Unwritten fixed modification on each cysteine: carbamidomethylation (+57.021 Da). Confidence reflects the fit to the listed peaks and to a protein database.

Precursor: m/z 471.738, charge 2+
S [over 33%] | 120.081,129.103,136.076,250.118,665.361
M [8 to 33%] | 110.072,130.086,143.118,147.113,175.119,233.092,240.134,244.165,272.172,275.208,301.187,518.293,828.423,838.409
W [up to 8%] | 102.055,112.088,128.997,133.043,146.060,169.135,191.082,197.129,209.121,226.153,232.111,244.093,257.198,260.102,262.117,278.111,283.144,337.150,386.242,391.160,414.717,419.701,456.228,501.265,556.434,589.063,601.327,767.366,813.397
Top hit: NYFNEKK
How sure: 99%
Mods: none
Chemical formula: C43H63N11O13
Calculated monoisotopic mass: 941.4607 Da
Source protein: Small ribosomal subunit protein mS31 (MRPS31, Q92665)
Location: 378-384
Organism: Homo sapiens
Observed mass: 941.461 Da
Annotation: {"147.113": "y1", "275.208": "y2", "518.293": "y4", "665.361": "y5", "828.423": "y6", "414.717": "y6²⁺", "278.111": "b2", "129.103": "y1-H2O", "130.086": "y1-NH3", "257.198": "y2-H2O", "386.242": "y3-H2O", "501.265": "y4-NH3", "260.102": "b2-H2O", "250.118": "a2", "244.093": "int. NE", "262.117": "int. FN", "391.160": "int. FNE", "102.055": "immonium E", "120.081": "immonium F", "136.076": "immonium Y"}

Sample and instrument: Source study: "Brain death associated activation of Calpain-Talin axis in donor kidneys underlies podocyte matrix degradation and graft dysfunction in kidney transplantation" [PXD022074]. The sample is from Homo sapiens. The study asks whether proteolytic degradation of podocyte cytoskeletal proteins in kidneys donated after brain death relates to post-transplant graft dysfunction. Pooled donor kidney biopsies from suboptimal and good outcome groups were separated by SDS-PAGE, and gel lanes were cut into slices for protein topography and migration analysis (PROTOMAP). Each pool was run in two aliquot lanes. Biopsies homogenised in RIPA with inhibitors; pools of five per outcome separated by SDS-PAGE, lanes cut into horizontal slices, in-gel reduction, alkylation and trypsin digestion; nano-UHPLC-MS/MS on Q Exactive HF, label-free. The proteins had been digested by trypsin. Measured on Q Exactive HF.